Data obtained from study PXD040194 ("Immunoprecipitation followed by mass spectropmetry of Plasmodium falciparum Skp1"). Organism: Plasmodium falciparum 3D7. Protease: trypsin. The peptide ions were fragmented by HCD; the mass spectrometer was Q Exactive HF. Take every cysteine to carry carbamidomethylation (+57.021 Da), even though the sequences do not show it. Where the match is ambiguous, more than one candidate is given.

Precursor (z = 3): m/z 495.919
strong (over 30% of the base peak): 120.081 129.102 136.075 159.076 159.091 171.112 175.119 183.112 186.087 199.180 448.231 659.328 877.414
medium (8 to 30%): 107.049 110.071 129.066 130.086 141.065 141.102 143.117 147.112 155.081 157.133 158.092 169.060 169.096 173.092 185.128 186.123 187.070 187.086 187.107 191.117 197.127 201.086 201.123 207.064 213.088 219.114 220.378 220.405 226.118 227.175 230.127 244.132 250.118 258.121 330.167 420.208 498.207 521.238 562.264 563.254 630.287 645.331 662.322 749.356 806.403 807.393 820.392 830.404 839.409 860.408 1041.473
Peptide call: ILAFSDGHNEINR, probability 0.90
Mods: none
Share of listed intensity explained: 25%
Bonds covered: 5 of 12
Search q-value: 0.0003
Source protein: Mini-chromosome maintenance complex-binding protein, putative (PF3D7_1412100, Q8ILX3)
Location: 919-931
Taxon: Plasmodium falciparum
Order not fixed by the main ion series: A3-F4, S5-D6, G7-H8, N9-N12
Peak annotations: 175.119 y1, 645.331 y5, 839.409 y7, 420.208 y7 2+, 1041.473 y9, 521.238 y9 2+, 630.287 y11 2+, 227.175 b2, 158.092 y1-NH3, 199.180 a2, 110.071 Imm-H, 120.081 Imm-F